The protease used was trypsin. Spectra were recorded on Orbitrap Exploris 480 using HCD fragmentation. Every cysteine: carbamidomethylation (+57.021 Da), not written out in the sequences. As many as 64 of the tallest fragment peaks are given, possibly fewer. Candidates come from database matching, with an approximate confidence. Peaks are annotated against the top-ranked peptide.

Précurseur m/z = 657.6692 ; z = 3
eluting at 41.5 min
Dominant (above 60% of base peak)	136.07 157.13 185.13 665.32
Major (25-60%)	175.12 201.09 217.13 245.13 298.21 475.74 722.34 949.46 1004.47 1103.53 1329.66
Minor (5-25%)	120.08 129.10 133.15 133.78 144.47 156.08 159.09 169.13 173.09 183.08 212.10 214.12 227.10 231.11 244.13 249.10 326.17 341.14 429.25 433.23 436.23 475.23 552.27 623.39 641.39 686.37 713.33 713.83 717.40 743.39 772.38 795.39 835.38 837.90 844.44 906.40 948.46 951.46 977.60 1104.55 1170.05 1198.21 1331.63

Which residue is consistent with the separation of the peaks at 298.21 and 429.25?
Subtraction gives 131.04, which matches the residue mass of methionine (M) (131.04).

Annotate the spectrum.
120.08 is immonium F, 157.13 is a2, 175.12 is y1, 185.13 is b2, 212.10 is internal NP, 214.12 is internal VN, 217.13 is internal LM-CO, 227.10 is internal PE, 231.11 is internal MV, 245.13 is internal LM, 298.21 is b3, 341.14 is internal NPE, 429.25 is b4, 436.23 is y3, 552.27 is y9++, 665.32 is y11++, 686.37 is y5, 713.33 is y12-H2O++, 713.83 is y12-NH3++, 722.34 is y12++, 743.39 is y6, 844.44 is y7, 1004.47 is y8, 1103.53 is y9, 1329.66 is y11

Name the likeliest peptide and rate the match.
AILMVNPEVCTGHLNFR (prob. 99%)

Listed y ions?
y1, y3, y5, y6, y7, y8, y9, y11 and y12.

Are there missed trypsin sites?
Zero.

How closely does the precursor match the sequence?
Theoretical m/z 657.6695; mass error -0.4 ppm.

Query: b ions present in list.
b2, b3 and b4.